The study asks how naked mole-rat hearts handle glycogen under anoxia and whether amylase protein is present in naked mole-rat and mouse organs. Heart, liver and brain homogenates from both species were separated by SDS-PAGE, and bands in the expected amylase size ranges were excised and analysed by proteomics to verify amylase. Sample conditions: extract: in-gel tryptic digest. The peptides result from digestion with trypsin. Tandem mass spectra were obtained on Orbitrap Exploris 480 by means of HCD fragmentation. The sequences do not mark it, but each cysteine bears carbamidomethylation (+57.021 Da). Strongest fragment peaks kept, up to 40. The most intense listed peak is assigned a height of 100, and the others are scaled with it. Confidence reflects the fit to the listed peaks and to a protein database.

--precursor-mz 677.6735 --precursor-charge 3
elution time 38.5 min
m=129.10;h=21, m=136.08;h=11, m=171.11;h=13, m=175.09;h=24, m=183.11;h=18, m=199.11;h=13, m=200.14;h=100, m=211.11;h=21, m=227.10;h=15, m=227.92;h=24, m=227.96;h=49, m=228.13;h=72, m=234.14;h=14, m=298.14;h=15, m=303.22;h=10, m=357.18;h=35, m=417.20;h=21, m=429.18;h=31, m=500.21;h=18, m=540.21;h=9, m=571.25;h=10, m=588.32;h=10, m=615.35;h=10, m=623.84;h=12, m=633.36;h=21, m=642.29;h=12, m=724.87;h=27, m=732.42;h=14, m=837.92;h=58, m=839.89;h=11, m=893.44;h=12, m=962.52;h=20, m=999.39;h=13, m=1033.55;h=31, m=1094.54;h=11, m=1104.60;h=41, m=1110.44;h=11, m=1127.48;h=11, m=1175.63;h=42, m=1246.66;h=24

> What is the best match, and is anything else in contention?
{"NLEPEW(+15.99)AAAATEVKEQTK": "high, 90%"}

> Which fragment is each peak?
* 633.36 = y5
* 732.42 = y6
* 962.52 = y8
* 1033.55 = y9
* 1104.60 = y10
* 1175.63 = y11
* 588.32 = y11++
* 1246.66 = y12
* 623.84 = y12++
* 724.87 = y13++
* 837.92 = y15++
* 228.13 = b2
* 357.18 = b3
* 129.10 = y1-H2O
* 615.35 = y5-H2O
* 893.44 = y16-H2O++
* 211.11 = b2-NH3
* 200.14 = a2
* 199.11 = int(EP-CO)
* 227.10 = int(EP)
* 429.18 = int(PEW(+15.99))
* 500.21 = int(PEW(+15.99)A)
* 571.25 = int(PEW(+15.99)AA)
* 642.29 = int(PEW(+15.99)AAA)

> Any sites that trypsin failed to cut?
1 missed: after K14.